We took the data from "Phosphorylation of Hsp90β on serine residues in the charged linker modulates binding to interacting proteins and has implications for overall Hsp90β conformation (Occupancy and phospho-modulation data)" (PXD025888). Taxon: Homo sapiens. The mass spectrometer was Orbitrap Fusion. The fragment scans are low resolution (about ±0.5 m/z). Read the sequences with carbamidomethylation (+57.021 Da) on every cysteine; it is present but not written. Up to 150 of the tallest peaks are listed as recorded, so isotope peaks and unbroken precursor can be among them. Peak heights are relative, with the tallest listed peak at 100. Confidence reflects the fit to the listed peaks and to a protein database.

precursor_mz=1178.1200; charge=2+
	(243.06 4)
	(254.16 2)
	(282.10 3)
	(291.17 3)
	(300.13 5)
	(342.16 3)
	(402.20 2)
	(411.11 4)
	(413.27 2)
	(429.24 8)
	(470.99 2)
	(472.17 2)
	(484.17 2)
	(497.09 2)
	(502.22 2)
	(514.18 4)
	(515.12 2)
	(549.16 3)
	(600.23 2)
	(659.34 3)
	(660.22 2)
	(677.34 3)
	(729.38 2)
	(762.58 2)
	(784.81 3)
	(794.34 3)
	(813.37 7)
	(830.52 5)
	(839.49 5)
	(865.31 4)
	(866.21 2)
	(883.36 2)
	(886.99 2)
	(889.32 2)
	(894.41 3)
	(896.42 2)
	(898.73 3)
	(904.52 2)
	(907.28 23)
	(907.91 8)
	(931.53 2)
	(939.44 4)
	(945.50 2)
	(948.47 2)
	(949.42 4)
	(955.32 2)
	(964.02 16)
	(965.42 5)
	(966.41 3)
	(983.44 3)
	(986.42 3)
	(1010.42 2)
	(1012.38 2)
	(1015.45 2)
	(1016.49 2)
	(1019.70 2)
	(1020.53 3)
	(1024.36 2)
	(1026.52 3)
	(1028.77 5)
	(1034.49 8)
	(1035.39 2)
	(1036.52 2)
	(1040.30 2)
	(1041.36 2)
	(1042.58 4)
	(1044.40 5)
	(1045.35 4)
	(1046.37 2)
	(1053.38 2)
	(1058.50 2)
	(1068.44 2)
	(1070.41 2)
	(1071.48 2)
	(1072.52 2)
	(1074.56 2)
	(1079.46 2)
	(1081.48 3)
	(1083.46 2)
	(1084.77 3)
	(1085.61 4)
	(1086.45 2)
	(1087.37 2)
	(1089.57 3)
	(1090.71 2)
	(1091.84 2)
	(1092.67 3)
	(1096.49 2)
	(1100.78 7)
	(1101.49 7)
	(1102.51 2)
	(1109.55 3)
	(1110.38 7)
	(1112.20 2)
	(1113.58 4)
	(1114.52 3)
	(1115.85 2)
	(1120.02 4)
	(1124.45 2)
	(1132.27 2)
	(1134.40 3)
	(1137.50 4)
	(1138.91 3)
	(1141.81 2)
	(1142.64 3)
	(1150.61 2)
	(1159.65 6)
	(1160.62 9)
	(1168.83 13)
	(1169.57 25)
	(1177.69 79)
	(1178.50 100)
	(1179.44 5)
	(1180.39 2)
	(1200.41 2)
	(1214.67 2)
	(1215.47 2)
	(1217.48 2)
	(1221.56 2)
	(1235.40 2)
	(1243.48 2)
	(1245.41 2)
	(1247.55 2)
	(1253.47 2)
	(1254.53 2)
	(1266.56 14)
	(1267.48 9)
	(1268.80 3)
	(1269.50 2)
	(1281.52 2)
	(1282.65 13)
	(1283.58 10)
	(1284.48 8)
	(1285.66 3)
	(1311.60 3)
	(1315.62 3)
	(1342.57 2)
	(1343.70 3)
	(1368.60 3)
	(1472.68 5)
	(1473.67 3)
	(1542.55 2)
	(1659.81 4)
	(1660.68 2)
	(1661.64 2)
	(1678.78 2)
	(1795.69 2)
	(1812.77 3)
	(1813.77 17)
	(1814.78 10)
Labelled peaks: 291.17 = y2 +K[+8.0142]K[+8.0142], 549.16 = y4 +EE, 677.34 = y5 +Q, 813.37 = y6 +K[+8.0142], 949.42 = y7 +K[+8.0142], 1085.61 = y8 +K[+8.0142], 1214.67 = y9 +E, 1343.70 = y10 +E, 1472.68 = y11 +E, 794.34 = y12^2+ +D, 1813.77 = y14 +PE, 907.28 = y14^2+, 964.02 = y15^2+ +L, 1028.77 = y16^2+ +E, 300.13 = b3 +EGL, 429.24 = b4 +E, 883.36 = b8, 1012.38 = b9 +E, 1542.55 = b13, 1678.78 = b14 +K[+8.0142], 402.20 = y3-H2O, 659.34 = y5-H2O, 931.53 = y7-H2O, 282.10 = b3-H2O, 411.11 = b4-H2O, 865.31 = b8-H2O, 1124.45 = b10-NH3, 1253.47 = b11-NH3, 514.18 = a5, 1168.83 = parent-H2O^2+, 866.21 = b8-H2O iso1, 1086.45 = y8 iso1, 1215.47 = y9 iso1, 1473.67 = y11 iso1, 1814.78 = y14 iso1
Leading candidate: EGLELPEDEEEK[+8.0142]K[+8.0142]K[+8.0142]QEEK[+8.0142]K[+8.0142], probability 0.99
PTMs: a heavy SILAC label on K12, a heavy SILAC label on K13, a heavy SILAC label on K14, a heavy SILAC label on K18 and a heavy SILAC label on K19; Monoisotopic mass: 2354.2250 Da; Explained intensity: 24%